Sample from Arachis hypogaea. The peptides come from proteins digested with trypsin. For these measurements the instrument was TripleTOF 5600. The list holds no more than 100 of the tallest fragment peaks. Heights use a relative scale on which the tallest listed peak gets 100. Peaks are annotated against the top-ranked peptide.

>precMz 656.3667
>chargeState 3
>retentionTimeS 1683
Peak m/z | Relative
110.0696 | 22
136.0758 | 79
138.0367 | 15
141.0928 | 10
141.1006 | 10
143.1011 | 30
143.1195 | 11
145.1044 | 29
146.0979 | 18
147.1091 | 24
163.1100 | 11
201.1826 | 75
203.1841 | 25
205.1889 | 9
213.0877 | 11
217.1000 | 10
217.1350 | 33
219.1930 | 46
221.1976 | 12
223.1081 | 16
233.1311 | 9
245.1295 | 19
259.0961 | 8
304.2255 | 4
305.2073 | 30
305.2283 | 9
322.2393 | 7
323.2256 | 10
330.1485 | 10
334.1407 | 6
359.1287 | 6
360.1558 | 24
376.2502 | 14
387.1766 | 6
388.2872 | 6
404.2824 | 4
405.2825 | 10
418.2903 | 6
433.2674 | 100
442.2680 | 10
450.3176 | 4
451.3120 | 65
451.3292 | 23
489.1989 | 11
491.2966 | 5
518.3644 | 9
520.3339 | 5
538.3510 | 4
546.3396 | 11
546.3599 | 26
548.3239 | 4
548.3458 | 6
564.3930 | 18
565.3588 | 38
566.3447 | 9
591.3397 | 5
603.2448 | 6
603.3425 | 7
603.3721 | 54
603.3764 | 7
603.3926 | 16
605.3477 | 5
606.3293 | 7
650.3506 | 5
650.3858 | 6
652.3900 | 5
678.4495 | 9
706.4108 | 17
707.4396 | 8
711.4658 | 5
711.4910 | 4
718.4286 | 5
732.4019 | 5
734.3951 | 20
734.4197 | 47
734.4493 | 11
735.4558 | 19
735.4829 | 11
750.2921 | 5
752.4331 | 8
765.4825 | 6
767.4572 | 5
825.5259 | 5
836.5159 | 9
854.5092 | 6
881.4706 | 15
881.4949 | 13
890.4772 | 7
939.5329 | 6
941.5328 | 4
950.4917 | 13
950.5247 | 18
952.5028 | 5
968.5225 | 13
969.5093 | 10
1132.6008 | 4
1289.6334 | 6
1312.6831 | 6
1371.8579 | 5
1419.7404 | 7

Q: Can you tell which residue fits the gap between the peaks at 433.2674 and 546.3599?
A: Spacing 113.0925 -> leucine or isoleucine (L/I), residue mass 113.0841.

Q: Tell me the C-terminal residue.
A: The residue is lysine (K).

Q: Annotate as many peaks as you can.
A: 136.0758: imm. Y, 405.2825: a1, 433.2674: b1, 451.3120: y1, 491.2966: y6-H2O^2+, 518.3644: a2, 546.3599: b2, 548.3239: y2-NH3, 565.3588: y2, 603.3764: b3, 678.4495: y3, 718.4286: y4-NH3, 734.4197: b4, 735.4558: y4, 836.5159: y5, 881.4949: b5, 950.4917: b6-H2O, 968.5225: b6, 1289.6334: b9

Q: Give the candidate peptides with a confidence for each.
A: [iTRAQ8plex]-QIGMFSYTGLNK[iTRAQ8plex]
Probability correct: 99%
Other possibilities: n/a

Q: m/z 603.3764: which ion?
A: The peak at m/z 603.3764 is b3: the first 3 residues (QIG), charge 1+.

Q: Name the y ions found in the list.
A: y1, y2, y3, y4 and y5.

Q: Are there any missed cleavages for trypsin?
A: Count: 0.

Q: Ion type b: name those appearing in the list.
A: b1, b2, b3, b4, b5, b6 and b9.